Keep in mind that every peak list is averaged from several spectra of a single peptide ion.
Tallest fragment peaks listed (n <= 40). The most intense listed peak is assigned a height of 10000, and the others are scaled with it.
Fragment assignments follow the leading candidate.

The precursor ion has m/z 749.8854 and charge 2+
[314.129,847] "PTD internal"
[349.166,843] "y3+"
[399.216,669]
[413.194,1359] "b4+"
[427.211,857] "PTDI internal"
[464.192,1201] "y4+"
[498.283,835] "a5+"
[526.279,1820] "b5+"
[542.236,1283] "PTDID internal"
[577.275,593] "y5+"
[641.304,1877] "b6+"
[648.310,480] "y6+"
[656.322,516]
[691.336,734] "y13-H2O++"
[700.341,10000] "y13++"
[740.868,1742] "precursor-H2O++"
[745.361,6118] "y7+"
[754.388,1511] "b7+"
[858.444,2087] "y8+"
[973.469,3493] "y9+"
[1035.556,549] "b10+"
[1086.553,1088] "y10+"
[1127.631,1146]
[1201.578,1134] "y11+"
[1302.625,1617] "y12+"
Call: VPTDIDLPAIDSDK 99%
PTMs: none
Molecular formula: C65H107N15O25
Share of listed intensity explained: 95%

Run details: The sample originates from Zea mays. Fragmentation by CID.